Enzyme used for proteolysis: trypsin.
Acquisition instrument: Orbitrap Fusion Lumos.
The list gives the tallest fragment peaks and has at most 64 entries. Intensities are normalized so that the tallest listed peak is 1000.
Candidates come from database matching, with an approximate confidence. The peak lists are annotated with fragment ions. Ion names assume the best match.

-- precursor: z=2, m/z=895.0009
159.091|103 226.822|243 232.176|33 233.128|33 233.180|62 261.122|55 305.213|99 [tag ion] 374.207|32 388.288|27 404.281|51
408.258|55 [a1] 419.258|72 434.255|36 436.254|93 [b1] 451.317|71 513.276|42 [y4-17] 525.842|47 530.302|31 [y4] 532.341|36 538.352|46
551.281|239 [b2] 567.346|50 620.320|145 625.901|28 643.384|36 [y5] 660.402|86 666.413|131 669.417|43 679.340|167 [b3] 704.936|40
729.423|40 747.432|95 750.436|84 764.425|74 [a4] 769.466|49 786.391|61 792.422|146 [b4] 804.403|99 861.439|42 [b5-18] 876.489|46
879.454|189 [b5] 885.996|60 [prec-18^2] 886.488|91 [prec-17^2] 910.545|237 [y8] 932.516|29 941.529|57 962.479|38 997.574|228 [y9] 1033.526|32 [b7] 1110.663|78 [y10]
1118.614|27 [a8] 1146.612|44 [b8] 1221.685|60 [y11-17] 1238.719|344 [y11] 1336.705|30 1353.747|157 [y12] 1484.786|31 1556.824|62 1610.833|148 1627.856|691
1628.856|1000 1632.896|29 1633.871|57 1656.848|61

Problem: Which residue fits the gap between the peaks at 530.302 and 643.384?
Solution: Subtraction gives 113.082, which matches the residue mass of leucine or isoleucine (L/I) (113.084).

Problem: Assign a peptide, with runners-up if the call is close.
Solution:
* [TMTpro]-MDQISPGLLNQIR: confident

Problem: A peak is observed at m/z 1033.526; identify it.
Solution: m/z 1033.526 corresponds to b7, i.e. the first 7 residues (MDQISPG), charge 1+.

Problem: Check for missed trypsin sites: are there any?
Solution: Count: 0.

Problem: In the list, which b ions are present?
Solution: b1, b2, b3, b4, b5, b7 and b8.

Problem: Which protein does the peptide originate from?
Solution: Uncharacterized protein (Bd2430, Q6MKG3), residues 112 to 124.